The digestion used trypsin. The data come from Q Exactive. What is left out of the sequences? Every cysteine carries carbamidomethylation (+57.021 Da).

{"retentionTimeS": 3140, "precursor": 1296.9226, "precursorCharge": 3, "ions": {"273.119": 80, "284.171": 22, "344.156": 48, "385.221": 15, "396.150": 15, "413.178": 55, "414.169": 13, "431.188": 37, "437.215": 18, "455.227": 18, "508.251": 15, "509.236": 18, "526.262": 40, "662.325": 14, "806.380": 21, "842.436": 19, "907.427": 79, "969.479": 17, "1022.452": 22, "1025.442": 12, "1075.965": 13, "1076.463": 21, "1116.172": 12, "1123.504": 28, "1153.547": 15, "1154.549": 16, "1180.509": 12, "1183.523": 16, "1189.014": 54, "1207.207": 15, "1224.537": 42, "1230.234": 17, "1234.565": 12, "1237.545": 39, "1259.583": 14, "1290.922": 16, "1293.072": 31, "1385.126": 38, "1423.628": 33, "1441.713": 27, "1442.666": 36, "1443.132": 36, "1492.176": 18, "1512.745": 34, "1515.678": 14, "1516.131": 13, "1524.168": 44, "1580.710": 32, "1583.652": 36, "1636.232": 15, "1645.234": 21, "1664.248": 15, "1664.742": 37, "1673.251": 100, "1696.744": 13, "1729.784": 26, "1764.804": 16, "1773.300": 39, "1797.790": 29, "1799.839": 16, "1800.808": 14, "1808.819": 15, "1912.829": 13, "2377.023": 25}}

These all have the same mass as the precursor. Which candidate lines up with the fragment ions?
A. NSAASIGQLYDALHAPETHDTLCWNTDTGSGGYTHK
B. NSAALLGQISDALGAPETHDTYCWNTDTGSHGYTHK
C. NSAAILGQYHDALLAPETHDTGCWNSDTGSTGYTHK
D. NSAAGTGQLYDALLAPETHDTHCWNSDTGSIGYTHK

It is A, NSAASIGQLYDALHAPETHDTLCWNTDTGSGGYTHK.

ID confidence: confident
Peak labels:
  273.119 b3
  284.171 y2
  344.156 b4
  385.221 y3
  413.178 b5-H2O
  414.169 b5-NH3
  431.188 b5
  437.215 DALH internal
  526.262 b6-H2O
  662.325 y6
  806.380 y8
  842.436 b9
  907.427 y9
  1022.452 y10
  1025.442 y18++
  1075.965 y19++
  1076.463 y19++ M+1
  1123.504 y11
  1153.547 b22++
  1180.509 y21-NH3++
  1189.014 y21++
  1224.537 y22++
  1237.545 y12
  1290.922 parent-H2O+++
  1293.072 y23++
  1385.126 y25++
  1423.628 y13
  1441.713 b14
  1512.745 b15
  1524.168 y27++
  1580.710 y28++
  1583.652 y14
  1636.232 y29-NH3++
  1664.248 y30-H2O++
  1664.742 y30-NH3++
  1673.251 y30++
  1696.744 y15
  1729.784 y31++
  1764.804 y32-NH3++
  1773.300 y32++
  1797.790 y16
  1799.839 y33-H2O++
  1808.819 y33++
  1912.829 y17
  2377.023 y21